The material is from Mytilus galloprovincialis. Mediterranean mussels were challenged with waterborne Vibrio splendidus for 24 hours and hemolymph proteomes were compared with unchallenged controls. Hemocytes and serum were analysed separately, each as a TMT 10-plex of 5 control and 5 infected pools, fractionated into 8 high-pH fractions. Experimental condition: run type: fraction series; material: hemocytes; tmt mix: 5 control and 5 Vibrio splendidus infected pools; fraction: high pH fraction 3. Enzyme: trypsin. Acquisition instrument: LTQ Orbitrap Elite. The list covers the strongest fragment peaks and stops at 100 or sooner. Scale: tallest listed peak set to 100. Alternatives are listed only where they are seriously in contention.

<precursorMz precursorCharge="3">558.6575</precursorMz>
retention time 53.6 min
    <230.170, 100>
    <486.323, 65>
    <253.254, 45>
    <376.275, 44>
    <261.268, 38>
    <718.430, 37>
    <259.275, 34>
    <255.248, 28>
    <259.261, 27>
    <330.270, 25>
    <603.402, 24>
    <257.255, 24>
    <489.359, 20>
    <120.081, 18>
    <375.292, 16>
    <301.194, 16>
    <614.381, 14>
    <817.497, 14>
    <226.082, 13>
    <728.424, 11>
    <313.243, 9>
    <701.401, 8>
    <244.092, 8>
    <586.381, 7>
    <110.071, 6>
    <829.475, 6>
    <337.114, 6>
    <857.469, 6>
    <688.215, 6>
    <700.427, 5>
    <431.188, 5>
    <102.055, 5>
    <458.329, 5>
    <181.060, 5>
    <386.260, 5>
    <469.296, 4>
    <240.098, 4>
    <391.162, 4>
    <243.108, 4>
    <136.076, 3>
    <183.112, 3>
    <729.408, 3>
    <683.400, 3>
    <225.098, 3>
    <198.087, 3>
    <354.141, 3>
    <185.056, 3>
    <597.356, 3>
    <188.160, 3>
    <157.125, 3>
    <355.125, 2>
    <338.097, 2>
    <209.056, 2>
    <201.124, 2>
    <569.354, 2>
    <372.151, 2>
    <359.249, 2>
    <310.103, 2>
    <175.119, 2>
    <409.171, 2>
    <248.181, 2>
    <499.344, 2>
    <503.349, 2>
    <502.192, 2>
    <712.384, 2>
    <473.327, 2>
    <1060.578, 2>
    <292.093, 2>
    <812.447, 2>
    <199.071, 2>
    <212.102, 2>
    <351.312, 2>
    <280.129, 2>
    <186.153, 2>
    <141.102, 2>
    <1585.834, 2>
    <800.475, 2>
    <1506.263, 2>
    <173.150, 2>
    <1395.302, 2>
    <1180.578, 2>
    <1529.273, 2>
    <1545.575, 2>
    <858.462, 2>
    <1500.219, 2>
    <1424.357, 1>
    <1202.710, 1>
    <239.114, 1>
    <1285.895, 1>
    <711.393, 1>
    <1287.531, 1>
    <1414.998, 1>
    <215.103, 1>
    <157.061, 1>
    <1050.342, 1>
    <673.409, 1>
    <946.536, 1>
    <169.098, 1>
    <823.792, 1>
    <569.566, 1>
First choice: K[+229.1629]QQNEVDNLK[+229.1629]
Probability correct: 85%
Runners-up: [+229.1629]-KQQNEVDNLK[+229.1629] (prob. 15%)
Same sequence; the site is what is uncertain.
Mods: a TMT 6/10/11-plex tag on K1 and a TMT 6/10/11-plex tag on K10
Formula: C66[13C]8H126N18[15N]2O23
Monoisotopic mass: 1672.9514 Da
Intensity explained: 50%
Cleavages seen: 8 of 9
Protein match: UspA domain-containing protein (MGAL_10B067044, A0A8B6GA85)
Location: 69-78
Species: Mytilus galloprovincialis
Stretches of unproven order: K1-Q2
Marked peaks (top candidate): intact tag (230.170); b2 (486.323); y1 (376.275); y4 (718.430); a1 (330.270); y3 (603.402); y2 (489.359); b3 (614.381); y5 (817.497); b4 (728.424); y4-NH3 (701.401); a3 (586.381); a5 (829.475); b5 (857.469); a4 (700.427); Imm-E (102.055); a2 (458.329); b2-NH3 (469.296); int. QNE-H2O (354.141); b3-NH3 (597.356); int. QNE (372.151); y1-NH3 (359.249); y7 (1060.578); y5-NH3 (800.475); b4-NH3 (711.393); y6 (946.536)